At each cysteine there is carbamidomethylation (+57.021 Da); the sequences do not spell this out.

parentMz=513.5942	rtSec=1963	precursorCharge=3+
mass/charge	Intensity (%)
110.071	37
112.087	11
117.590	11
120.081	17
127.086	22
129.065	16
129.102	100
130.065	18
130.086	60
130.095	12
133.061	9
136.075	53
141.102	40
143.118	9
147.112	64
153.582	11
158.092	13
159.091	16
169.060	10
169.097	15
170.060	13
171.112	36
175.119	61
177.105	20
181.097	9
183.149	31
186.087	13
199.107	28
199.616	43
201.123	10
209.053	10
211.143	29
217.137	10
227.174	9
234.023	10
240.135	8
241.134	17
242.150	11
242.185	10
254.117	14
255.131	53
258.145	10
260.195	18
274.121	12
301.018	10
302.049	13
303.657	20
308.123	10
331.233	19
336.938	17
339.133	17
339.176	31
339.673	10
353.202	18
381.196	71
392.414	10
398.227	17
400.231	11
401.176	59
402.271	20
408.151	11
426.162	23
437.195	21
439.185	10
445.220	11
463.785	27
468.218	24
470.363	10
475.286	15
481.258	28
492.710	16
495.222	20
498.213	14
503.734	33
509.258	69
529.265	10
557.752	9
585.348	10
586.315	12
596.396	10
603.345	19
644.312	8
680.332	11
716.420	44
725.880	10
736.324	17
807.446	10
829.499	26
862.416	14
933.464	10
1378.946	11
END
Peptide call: RSHQPAEEAMAALK (99%)
Mods: none
Chemical formula: C64H107N21O21S
Theoretical neutral mass: 1537.7671 Da
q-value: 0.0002
From protein: Serine--tRNA ligase (serS, A0A0K2GAW0)
Protein positions: 63-76
What each peak is:
129.102,y1-H2O+
381.196,b3+
509.258,b4+
147.112,y1+
130.086,y1-NH3+
255.131,b4++
110.071,immonium H
503.734,b9++
339.176,b6++
481.258,a4+
468.218,b8++
303.657,b5++
495.222,b9-NH3++
402.271,y4+
331.233,y3+
260.195,y2+
353.202,a3+
862.416,y8+
498.213,int PAEEA
274.121,int AMA
112.087,immonium R-NH3
933.464,y9+
242.185,y2-H2O+

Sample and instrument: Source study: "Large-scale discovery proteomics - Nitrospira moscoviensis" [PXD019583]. The sample under study is from Nitrospira moscoviensis. Sample conditions: run type: fraction series; strain: M-1; genome: NZ_CP011801.1; material: cells; medium: NOB mineral salts medium with nitrite; setting: membrane bioreactor, steady state; extract: soluble protein fraction, high pH reversed-phase fractionated; fraction: high pH fraction 3. For digestion, trypsin was used. Analysis was carried out on Q Exactive.